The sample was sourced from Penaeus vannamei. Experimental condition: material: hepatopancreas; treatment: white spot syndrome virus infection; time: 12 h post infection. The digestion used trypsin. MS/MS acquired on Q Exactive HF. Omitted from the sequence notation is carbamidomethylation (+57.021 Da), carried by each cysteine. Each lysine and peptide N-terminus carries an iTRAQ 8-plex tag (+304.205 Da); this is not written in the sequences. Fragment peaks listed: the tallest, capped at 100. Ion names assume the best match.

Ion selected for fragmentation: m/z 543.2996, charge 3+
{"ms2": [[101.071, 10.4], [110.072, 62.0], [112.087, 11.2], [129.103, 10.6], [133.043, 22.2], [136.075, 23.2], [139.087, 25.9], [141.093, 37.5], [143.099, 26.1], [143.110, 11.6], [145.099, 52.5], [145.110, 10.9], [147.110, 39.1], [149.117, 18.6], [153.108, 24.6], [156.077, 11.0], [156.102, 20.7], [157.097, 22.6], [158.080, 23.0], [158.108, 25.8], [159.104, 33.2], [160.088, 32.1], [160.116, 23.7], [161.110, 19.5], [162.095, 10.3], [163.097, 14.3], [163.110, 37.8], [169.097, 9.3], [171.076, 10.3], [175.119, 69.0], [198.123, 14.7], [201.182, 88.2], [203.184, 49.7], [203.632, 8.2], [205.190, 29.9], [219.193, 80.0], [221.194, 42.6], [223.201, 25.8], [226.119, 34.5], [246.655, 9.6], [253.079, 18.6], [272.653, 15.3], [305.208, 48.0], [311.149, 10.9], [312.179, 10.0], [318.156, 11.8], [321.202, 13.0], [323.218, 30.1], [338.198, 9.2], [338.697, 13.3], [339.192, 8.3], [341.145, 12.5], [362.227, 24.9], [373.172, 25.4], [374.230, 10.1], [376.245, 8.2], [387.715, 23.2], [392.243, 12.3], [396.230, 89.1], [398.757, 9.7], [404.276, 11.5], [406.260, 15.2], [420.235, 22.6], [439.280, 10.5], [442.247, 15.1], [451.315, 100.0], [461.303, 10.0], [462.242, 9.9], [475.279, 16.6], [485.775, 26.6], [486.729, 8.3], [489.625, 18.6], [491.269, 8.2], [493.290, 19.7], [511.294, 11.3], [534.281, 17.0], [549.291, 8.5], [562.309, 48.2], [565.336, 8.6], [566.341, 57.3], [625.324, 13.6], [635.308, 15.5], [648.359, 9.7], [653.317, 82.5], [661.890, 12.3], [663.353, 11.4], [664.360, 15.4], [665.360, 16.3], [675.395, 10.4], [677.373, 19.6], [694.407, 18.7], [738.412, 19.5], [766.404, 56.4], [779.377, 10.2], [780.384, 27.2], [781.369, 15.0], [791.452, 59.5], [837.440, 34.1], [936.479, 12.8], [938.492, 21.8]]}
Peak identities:
| m/z | ion |
|---|---|
| 451.32 | y1 +K |
| 566.34 | y2 +D |
| 694.41 | y3 +Q |
| 791.45 | y4 +P |
| 396.23 | y4(2+) |
| 406.26 | b1 +T |
| 493.29 | b2 +S |
| 653.32 | b3 +C |
| 766.40 | b4 +L |
| 837.44 | b5 +A |
| 677.37 | y3-17 |
| 338.70 | y3-18(2+) |
| 339.19 | y3-17(2+) |
| 387.72 | y4-17(2+) |
| 475.28 | b2-18 |
| 635.31 | b3-18 |
| 625.32 | a3 |
| 738.41 | a4 |
| 341.15 | internal-PQD |
| 101.07 | Imm-Q |
| 133.04 | Imm-C(cam) |
| 305.21 | intact tag |
Peptide candidates:
* TSCLAPQDK, probability 99%
PTMs: only the fixed ones; Elemental formula: C55[13C]14H118N18[15N]2O22S; Precursor mass error: -5.6 ppm; Intensity explained: 31%; Bonds covered: 8 of 8; Source protein: Alpha 2 macroglobulin (C7M84_018195, A0A423SI55); Residues: 150-158; Organism: Penaeus vannamei